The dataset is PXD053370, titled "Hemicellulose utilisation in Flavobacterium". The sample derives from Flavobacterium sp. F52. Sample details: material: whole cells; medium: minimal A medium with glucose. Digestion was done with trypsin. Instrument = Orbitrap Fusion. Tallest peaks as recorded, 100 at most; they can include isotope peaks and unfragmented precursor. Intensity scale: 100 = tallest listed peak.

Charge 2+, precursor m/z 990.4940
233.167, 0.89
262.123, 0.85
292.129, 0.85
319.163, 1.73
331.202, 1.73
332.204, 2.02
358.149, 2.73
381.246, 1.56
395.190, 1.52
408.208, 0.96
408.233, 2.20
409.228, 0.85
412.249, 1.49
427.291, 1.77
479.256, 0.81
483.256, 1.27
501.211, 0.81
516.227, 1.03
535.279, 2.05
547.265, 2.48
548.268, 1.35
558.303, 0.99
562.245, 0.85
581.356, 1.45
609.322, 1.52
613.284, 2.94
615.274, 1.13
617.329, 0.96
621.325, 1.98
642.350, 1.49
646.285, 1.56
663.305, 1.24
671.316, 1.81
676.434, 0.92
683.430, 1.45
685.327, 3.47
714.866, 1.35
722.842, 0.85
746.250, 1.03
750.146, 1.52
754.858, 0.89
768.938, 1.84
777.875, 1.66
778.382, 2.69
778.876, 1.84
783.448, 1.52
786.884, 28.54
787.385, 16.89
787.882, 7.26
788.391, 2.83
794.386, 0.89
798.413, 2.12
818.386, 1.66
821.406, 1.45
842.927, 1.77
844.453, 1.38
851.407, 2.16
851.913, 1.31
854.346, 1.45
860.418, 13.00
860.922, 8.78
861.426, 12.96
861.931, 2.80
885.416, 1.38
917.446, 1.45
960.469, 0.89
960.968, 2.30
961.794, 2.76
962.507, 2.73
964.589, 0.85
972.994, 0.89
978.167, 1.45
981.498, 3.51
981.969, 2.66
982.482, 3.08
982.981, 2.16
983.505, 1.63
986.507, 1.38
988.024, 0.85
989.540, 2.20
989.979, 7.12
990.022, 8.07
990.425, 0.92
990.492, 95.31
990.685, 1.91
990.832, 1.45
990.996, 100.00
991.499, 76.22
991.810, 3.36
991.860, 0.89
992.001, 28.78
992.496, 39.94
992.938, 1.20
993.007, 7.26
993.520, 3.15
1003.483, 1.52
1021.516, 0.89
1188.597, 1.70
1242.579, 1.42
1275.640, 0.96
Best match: FLFPNSSNIYLHDTPSK, probability 90%
Modified residues: none
Error: -2.7 ppm
Bond coverage: 6 of 16
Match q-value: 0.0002
Neutral mass: 1978.973 Da
Fragment matches:
- 233.17: a2
- 331.20: y3
- 408.23: b3
- 547.27: y5
- 548.27: y5 M+1
- 777.88: y14-H2O 2+
- 778.38: y14-NH3 2+
- 786.88: y14 2+
- 787.39: y14 2+ M+1
- 787.88: y14 2+ M+2
- 851.41: y15-H2O 2+
- 851.91: y15-H2O 2+ M+1
- 860.42: y15 2+
- 860.92: y15 2+ M+1
- 861.43: y15 2+ M+2
- 861.93: y15 2+ M+3
- 917.45: b16 2+
- 960.47: y8
- 981.50: p-H2O 2+
- 981.97: p-NH3 2+
- 990.49: p 2+
- 991.00: p 2+ M+1
- 991.50: p 2+ M+2
- 992.00: p 2+ M+3
- 1003.48: b9-NH3